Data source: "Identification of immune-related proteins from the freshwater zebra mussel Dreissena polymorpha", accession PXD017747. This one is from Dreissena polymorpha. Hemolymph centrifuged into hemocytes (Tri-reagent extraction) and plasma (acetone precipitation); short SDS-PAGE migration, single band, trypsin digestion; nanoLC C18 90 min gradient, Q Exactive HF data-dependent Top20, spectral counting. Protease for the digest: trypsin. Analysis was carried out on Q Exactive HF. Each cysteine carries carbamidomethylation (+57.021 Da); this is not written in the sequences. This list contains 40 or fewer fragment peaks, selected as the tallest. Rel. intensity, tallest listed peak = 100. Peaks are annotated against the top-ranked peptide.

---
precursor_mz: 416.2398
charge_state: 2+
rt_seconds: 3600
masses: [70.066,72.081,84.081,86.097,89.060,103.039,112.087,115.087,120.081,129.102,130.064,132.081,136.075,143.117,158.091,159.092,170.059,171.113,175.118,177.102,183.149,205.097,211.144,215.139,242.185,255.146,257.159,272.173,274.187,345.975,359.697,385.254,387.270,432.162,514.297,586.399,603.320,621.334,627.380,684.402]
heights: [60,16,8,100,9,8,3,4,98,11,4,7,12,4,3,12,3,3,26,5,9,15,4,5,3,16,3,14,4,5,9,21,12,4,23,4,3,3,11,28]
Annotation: 70.066 (P immonium), 86.097 (L/I immonium), 112.087 (R-NH3 immonium), 120.081 (F immonium), 143.117 (int(GL-CO)), 158.091 (y1-NH3), 171.113 (int(GL)), 175.118 (y1), 177.102 (a2), 183.149 (int(IP-CO)), 205.097 (b2), 211.144 (int(IP)), 255.146 (y2-NH3), 272.173 (y2), 385.254 (y3), 514.297 (y4), 627.380 (y5), 684.402 (y6)
Candidate sequences:
- FGLEIPR, probability 99%
Modifications: none
Precursor mass error: +0.0 ppm
Share of listed intensity explained: 75%
Cleavages seen: 6 of 6
Species: Dreissena polymorpha
Order not shown by the fragments: none